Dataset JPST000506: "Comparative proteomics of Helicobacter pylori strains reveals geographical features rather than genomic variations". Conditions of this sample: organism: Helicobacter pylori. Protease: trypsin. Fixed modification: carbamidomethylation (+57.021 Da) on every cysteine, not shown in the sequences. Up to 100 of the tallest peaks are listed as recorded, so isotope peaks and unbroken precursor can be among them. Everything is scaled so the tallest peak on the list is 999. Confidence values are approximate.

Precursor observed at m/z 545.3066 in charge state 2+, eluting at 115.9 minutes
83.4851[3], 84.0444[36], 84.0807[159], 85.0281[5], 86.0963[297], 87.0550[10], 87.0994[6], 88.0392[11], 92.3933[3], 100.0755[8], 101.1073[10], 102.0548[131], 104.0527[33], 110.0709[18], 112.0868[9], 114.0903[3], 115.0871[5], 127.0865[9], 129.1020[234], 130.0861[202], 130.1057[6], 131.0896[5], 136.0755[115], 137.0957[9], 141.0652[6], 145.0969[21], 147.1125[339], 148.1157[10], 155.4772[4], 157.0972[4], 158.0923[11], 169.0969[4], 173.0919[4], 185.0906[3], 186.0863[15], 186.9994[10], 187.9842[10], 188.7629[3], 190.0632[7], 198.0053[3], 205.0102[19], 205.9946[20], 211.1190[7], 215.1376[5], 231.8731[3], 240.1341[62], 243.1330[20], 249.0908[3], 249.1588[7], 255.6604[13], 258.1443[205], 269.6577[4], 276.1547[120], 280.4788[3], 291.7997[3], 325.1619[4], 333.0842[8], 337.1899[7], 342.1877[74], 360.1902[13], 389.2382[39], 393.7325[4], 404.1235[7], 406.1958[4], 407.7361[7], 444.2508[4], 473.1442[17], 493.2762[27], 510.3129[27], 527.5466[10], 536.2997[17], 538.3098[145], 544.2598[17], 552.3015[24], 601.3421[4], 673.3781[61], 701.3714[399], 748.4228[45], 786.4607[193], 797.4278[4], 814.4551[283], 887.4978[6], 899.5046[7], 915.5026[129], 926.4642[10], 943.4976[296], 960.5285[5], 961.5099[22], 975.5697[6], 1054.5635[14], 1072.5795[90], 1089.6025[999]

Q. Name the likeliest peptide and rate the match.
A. NARPVYLEK - secure, 99%

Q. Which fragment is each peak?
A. 147.1125 -> y1, 276.1547 -> y2, 389.2382 -> y3, 552.3015 -> y4, 748.4228 -> y6, 186.0863 -> b2, 342.1877 -> b3, 538.3098 -> b5, 269.6577 -> b5(2+), 701.3714 -> b6, 814.4551 -> b7, 943.4976 -> b8, 129.1020 -> y1-H2O, 130.0861 -> y1-NH3, 258.1443 -> y2-H2O, 887.4978 -> y7-NH3, 444.2508 -> y7-NH3(2+), 325.1619 -> b3-NH3, 211.1190 -> b4-H2O(2+), 797.4278 -> b7-NH3, 926.4642 -> b8-NH3, 87.0550 -> a1, 158.0923 -> a2, 510.3129 -> a5, 673.3781 -> a6, 786.4607 -> a7, 915.5026 -> a8, 536.2997 -> p-H2O(2+), 1089.6025 -> p, 215.1376 -> LE-CO internal, 243.1330 -> LE internal, 360.1902 -> PVY internal, 406.1958 -> YLE internal, 84.0444 -> imm. E-H2O, 84.0807 -> imm. K-NH3, 86.0963 -> imm. L/I, 101.1073 -> imm. K, 102.0548 -> imm. E, 112.0868 -> imm. R-NH3, 136.0755 -> imm. Y, 87.0994 -> imm. L/I isotope, 130.1057 -> y1-H2O isotope, 131.0896 -> y1-NH3 isotope, 148.1157 -> y1 isotope